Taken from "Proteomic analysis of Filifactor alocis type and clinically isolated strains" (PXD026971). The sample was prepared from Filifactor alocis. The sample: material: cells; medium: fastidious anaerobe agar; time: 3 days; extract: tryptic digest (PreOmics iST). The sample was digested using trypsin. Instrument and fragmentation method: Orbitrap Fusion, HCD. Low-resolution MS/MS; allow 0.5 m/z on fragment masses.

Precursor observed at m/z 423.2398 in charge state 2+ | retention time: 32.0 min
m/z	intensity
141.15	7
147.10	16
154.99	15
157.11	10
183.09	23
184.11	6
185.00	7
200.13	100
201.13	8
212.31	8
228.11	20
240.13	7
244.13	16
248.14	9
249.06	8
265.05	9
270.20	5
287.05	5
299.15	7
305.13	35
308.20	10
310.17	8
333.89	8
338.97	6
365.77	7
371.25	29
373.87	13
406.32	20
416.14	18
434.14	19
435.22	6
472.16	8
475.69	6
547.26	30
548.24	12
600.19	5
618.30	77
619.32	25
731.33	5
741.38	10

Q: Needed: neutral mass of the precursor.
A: From (m/z − 1.00728) × 2 we get 844.465 Da.

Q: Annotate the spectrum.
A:
- y_1, 147.10
- y_2, 248.14
- y_3, 305.13
- y_4, 434.14
- y_5, 547.26
- y_6, 618.30
- y_7, 731.33
- b_2, 228.11
- b_3, 299.15
- y_3-18, 287.05
- y_4-18, 416.14
- a_2, 200.13
- y_4 13C, 435.22
- y_5 13C, 548.24
- y_6 13C, 619.32

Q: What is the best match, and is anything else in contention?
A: NLAIEGTK (prob. 99%)

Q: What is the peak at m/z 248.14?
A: m/z 248.14: y_2, the last 2 residues (TK), charge 1+.

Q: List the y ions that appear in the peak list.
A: y1, y2, y3, y4, y5, y6 and y7.

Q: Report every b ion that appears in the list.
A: b2 and b3.

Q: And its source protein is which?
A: Large ribosomal subunit protein bL9 (rplI, D6GU43), residues 34 to 41.